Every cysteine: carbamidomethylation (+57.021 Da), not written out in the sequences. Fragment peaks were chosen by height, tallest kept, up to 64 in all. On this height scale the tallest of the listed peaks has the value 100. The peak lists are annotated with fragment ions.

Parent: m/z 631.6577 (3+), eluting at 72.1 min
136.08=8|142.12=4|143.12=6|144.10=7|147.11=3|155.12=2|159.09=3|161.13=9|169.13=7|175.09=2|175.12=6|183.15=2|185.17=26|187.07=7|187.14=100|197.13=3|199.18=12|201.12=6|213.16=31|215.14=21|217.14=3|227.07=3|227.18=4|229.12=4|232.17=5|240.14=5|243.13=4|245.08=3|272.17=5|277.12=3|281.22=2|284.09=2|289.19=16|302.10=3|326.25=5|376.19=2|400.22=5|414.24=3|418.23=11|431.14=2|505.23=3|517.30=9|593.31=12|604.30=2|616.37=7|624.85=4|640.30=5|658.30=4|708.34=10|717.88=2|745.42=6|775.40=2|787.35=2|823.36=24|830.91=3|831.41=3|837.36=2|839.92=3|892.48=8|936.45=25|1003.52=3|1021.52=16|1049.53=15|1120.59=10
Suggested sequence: not identified

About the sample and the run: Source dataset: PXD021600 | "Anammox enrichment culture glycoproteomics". The study's record names Candidatus Kuenenia stuttgartensis and Candidatus Brocadia sapporoensis. Recorded for this sample: material: enrichment culture biomass. Enzyme used for proteolysis: trypsin. Data were collected with HCD fragmentation on Q Exactive.